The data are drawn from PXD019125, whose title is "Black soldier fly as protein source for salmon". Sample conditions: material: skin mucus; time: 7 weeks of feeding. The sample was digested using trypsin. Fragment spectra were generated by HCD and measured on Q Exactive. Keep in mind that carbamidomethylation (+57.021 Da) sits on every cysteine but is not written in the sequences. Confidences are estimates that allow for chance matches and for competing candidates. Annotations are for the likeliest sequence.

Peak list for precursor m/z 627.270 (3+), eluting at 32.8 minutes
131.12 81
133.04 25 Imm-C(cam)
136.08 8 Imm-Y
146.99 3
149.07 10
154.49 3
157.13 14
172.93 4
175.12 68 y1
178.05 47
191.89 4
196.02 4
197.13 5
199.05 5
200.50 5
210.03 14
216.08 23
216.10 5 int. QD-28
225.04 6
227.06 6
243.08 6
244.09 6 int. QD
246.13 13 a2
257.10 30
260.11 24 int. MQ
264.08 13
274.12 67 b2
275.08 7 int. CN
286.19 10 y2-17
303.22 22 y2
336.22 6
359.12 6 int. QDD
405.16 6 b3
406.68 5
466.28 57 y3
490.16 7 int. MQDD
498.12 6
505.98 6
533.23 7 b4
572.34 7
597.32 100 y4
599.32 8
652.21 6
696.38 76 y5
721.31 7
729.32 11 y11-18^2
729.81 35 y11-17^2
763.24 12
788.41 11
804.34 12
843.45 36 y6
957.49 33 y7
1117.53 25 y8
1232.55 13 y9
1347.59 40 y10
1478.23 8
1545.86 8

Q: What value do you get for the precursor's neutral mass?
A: That works out to 1878.788 Da: (m/z − 1.00728) × 3.

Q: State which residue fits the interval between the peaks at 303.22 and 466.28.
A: For a gap of 163.06, the match is tyrosine (Y), with residue mass 163.06.

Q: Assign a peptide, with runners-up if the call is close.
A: LCMQDDCNFVMYKR
Posterior probability: 0.99
Alternative assignments: none close

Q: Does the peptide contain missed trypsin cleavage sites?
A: 1 missed, following K13.

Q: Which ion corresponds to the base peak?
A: The ion y4 accounts for m/z 597.32: the last 4 residues (MYKR), charge 1+.